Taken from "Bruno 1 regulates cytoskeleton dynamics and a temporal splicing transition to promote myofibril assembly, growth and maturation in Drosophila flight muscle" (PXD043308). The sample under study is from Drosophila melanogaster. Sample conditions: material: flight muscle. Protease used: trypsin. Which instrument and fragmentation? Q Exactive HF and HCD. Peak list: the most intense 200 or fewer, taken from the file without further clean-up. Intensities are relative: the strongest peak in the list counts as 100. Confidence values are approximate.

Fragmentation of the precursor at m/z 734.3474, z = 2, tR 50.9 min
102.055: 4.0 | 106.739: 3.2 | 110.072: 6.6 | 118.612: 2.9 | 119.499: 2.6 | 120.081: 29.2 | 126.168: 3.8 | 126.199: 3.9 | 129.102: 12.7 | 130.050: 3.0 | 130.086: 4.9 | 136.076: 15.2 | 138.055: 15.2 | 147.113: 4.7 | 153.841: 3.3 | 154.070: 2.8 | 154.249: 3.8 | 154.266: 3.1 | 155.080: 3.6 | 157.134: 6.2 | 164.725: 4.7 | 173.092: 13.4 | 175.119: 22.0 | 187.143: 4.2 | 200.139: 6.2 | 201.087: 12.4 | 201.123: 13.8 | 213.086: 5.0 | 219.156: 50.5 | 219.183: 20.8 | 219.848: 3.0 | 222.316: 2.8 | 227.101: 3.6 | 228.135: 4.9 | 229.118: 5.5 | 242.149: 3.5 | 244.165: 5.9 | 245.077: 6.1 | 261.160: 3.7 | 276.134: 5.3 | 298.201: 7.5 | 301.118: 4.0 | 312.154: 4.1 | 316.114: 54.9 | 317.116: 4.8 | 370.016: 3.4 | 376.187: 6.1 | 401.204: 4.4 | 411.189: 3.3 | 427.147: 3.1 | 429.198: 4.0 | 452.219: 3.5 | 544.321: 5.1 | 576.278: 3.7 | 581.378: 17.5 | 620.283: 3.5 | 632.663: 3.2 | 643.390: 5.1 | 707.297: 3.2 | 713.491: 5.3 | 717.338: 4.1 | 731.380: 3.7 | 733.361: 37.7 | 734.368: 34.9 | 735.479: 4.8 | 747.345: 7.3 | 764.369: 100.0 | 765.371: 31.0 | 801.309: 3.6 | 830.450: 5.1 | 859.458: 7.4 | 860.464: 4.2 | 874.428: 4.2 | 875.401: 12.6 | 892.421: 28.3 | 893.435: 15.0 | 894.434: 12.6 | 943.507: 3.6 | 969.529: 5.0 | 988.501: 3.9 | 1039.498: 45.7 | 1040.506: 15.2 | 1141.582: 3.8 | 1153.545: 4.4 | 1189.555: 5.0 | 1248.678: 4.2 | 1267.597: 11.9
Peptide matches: {"AEDLFQPNTYNR": "confident"}
Chemical formula: C64H94N18O22
Theoretical neutral mass: 1466.6790 Da
Precursor error: +0.8 ppm
Share of listed intensity explained: 51%
Backbone bonds with an ion: 6 of 11
Order taken from the database: A1-E2, P7-N11
Ions assigned:
E immonium: 102.055
F immonium: 120.081
Y immonium: 136.076
a2+: 173.092
y1+: 175.119
b2+: 201.087
internal DL-CO: 201.123
internal DL: 229.118
internal ED: 245.077
internal LF: 261.160
internal FQ: 276.134
b3+: 316.114
b3+ M+1: 317.116
internal DLF: 376.187
a4+: 401.204
b4-H2O+: 411.189
b4+: 429.198
y6-NH3+: 747.345
y6+: 764.369
y6+ M+1: 765.371
y7-NH3+: 875.401
y7+: 892.421
y8+: 1039.498
y8+ M+1: 1040.506
y10+: 1267.597